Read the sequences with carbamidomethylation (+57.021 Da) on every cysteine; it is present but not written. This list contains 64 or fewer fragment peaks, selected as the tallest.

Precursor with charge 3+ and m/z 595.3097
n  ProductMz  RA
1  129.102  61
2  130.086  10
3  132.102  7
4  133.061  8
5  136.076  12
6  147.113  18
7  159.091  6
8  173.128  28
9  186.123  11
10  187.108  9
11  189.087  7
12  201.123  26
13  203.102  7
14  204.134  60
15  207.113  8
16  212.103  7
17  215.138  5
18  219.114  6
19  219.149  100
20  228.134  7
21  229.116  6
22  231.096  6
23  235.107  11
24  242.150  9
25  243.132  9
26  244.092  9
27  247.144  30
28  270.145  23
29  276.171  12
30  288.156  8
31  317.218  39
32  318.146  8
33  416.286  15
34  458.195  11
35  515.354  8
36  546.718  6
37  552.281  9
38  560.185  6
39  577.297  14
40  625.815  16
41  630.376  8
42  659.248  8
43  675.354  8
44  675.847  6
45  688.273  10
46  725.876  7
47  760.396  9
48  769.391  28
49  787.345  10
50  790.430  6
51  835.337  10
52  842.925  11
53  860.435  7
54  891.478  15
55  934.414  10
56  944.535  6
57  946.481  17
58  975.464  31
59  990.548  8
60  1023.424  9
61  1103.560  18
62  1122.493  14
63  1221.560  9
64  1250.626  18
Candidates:
* VFSTVFKDDDDVVIGK (prob. 0.99)
Chemical formula: C81H126N18O27; Calculated mass: 1782.9040 Da; Share of listed intensity explained: 68%; Bond coverage: 14 of 15; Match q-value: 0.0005; Precursor neutral mass: 1782.907 Da; Peptide ends: one end was not made by the enzyme; Residues the ladder does not order: none
Peak labels: 129.102 is y1-H2O; 130.086 is y1-NH3; 147.113 is y1; 173.128 is internal TV-CO; 186.123 is y2-H2O; 187.108 is y2-NH3; 189.087 is internal ST; 201.123 is internal TV; 204.134 is y2; 207.113 is internal FS-CO; 219.149 is a2; 235.107 is internal FS; 247.144 is b2; 270.145 is internal STV-H2O; 276.171 is internal FK; 288.156 is internal STV; 317.218 is y3; 416.286 is y4; 515.354 is y5; 552.281 is y10²⁺; 625.815 is y11²⁺; 630.376 is y6; 675.354 is y12²⁺; 725.876 is y13²⁺; 769.391 is y14²⁺; 842.925 is y15²⁺; 860.435 is y8; 975.464 is y9; 1103.560 is y10; 1250.626 is y11

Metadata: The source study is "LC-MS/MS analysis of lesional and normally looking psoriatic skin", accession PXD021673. The sample originates from Homo sapiens. Sample conditions: material: healthy skin; clinical group: healthy volunteer. Protease: trypsin. Peptides were fragmented with HCD and the spectra were recorded on Q Exactive.